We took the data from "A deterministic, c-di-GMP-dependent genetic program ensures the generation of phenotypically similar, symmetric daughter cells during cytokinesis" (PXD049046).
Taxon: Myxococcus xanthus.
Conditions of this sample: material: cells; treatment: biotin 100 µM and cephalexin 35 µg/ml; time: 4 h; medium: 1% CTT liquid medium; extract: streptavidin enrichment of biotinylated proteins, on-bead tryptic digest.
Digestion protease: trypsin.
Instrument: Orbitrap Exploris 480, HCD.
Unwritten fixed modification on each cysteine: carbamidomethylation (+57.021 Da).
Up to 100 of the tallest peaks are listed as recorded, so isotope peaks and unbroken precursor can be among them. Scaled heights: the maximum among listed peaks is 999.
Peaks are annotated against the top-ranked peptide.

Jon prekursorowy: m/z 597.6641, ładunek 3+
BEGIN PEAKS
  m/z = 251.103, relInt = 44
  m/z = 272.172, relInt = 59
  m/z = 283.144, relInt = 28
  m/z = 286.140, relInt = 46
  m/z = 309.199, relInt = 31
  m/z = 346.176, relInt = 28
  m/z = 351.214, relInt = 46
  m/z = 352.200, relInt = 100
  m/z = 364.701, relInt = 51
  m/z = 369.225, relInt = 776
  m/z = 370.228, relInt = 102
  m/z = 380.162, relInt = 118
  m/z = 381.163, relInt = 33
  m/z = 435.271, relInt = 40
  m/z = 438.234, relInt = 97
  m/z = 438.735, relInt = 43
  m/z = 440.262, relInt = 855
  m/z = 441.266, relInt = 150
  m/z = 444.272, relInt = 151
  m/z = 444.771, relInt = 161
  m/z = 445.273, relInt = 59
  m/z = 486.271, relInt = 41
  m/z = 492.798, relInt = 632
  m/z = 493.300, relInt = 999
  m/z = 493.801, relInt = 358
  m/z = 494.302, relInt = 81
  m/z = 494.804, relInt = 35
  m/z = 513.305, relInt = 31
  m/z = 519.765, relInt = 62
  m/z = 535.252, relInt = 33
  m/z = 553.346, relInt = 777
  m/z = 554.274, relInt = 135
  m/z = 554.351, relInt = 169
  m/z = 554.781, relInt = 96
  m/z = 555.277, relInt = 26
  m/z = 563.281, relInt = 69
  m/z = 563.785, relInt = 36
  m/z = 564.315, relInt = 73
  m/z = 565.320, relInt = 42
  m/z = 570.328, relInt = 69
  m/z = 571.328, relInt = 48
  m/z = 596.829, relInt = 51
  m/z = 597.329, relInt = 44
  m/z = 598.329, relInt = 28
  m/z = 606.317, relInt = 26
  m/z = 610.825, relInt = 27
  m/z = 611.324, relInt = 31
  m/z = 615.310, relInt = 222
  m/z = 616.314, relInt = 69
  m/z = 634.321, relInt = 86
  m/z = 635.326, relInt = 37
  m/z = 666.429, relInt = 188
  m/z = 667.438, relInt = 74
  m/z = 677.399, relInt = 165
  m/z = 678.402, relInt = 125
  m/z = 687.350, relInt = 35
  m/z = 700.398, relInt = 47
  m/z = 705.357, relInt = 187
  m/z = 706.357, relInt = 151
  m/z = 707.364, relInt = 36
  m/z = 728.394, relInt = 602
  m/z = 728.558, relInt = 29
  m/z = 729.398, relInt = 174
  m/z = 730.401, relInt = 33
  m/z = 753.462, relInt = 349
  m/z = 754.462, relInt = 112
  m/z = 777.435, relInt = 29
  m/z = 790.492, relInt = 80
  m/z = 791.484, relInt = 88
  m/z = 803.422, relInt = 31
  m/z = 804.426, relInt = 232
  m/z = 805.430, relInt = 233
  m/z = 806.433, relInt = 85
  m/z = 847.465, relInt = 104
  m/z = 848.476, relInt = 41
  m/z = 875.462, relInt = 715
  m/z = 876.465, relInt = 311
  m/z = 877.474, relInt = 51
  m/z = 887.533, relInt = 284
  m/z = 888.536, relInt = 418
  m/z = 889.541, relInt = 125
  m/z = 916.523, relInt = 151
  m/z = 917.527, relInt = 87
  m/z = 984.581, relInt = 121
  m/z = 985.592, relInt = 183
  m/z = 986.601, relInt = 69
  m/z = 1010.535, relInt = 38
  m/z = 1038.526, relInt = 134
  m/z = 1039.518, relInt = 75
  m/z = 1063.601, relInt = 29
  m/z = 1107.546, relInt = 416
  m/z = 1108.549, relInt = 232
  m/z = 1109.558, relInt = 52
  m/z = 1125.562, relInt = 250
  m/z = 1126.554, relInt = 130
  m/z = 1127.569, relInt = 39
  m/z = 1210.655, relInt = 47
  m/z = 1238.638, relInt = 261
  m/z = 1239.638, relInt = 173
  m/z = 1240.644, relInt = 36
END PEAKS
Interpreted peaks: 272.172 = y2+ | 369.225 = y3+ | 440.262 = y4+ | 553.346 = y5+ | 666.429 = y6+ | 753.462 = y7+ | 916.523 = y8+ | 1063.601 = y9+ | 486.271 = b4+ | 615.310 = b5+ | 728.394 = b6+ | 364.701 = b6++ | 875.462 = b7+ | 438.234 = b7++ | 1038.526 = b8+ | 519.765 = b8++ | 1125.562 = b9+ | 563.281 = b9++ | 1238.638 = b10+ | 351.214 = y3-H2O+ | 352.200 = y3-NH3+ | 1107.546 = b9-H2O+ | 554.274 = b9-H2O++ | 610.825 = b10-H2O++ | 700.398 = a6+ | 847.465 = a7+ | 1010.535 = a8+ | 1210.655 = a10+ | 251.103 = int(YS) | 370.228 = y3+ isotope | 438.735 = b7++ isotope | 441.266 = y4+ isotope | 554.351 = y5+ isotope | 554.781 = b9-H2O++ isotope | 555.277 = b9-H2O++ 2nd isotope | 563.785 = b9++ isotope | 611.324 = b10-H2O++ isotope | 616.314 = b5+ isotope | 667.438 = y6+ isotope | 729.398 = b6+ isotope | 730.401 = b6+ 2nd isotope | 754.462 = y7+ isotope | 848.476 = a7+ isotope | 876.465 = b7+ isotope | 877.474 = b7+ 2nd isotope | 917.527 = y8+ isotope | 1108.549 = b9-H2O+ isotope | 1109.558 = b9-H2O+ 2nd isotope | 1239.638 = b10+ isotope | 1240.644 = b10+ 2nd isotope
Peptide candidates:
* RTVEELFYSLLAPPR | high
Molecular formula: C83H131N21O23
Explained intensity: 58%
Cleavages seen: 10 of 14
Order not shown by the fragments: R1-E4, P14-R15
Apparently also in the isolation window: SFGKDVAVPPILEFLR (3+, m/z 596.67): 435.271 = y3+ | 535.252 = b5+ | 564.315 = y4+ | 634.321 = b6+ | 677.399 = y5+ | 705.357 = b7+ | 804.426 = b8+ | 887.533 = y7+